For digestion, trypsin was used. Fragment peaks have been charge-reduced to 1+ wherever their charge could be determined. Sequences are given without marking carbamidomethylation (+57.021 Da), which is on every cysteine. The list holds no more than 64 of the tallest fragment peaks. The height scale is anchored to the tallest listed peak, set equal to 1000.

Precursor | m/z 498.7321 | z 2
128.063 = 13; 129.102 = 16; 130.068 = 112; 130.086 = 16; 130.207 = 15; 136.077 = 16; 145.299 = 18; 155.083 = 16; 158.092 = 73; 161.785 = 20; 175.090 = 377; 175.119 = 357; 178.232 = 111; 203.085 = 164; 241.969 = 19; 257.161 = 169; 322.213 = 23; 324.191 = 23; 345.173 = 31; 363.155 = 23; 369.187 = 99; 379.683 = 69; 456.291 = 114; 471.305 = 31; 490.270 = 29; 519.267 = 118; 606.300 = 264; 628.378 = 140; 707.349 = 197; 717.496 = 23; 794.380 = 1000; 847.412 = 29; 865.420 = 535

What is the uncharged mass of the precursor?
M = (m/z − 1.00728) × 2 = 995.450 Da.

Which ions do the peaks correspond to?
y1-NH3 = 158.092 | a2 = 175.090 | y1 = 175.119 | b2 = 203.085 | y6-H2O++ = 345.173 | y4 = 519.267 | y5 = 606.300 | y6 = 707.349 | y7 = 794.380 | y8-H2O = 847.412 | y8 = 865.420

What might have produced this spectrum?
MASTSGTWR
P(correct): 99%
Other candidates: none close

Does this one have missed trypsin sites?
Missed sites: 0.

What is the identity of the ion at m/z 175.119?
m/z 175.119 = y1; the last residue (R), charge 1+.

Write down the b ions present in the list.
b2.